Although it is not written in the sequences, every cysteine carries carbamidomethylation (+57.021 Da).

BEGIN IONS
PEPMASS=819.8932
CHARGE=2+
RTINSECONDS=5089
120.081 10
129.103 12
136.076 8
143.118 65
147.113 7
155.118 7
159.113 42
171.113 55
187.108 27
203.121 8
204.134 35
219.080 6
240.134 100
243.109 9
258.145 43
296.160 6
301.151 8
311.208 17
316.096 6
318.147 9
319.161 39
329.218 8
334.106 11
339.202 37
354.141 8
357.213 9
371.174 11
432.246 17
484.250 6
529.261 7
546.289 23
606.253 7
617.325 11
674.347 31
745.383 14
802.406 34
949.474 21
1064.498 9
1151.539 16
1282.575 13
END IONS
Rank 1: AVSVMSDFGAGANIDGK
Reliability: 99%
Alternatives: -
Elemental formula: C69H111N19O25S; Theoretical neutral mass: 1637.7719 Da; Mass error: -0.0 ppm; Share of listed intensity explained: 85%; Bonds covered: 15 of 16; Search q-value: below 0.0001; Source protein: Proline--tRNA ligase (proS, B4F249); Residues: 352-368; Precursor neutral mass: 1637.772 Da
Matched peaks:
mz,ion
120.081,imm(F)
129.103,y1-H2O
143.118,a2
147.113,y1
171.113,b2
187.108,y2-NH3
204.134,y2
219.080,int. MS
240.134,b3-H2O
243.109,int. GAN
258.145,b3
301.151,y3-H2O
316.096,int. MSD-H2O
318.147,int. SVM
319.161,y3
329.218,a4
334.106,int. MSD
339.202,b4-H2O
357.213,b4
432.246,y4
529.261,y5-NH3
546.289,y5
617.325,y6
674.347,y7
745.383,y8
802.406,y9
949.474,y10
1064.498,y11
1151.539,y12
1282.575,y13

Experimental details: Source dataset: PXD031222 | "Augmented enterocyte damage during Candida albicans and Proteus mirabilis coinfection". The study's record names Candida albicans and Proteus mirabilis HI4320. Conditions of this sample: strain: HI4320; medium: KBM cell culture medium; treatment: none (unconditioned medium); time: 5 h. The proteins had been digested by trypsin. Run on Q Exactive HF.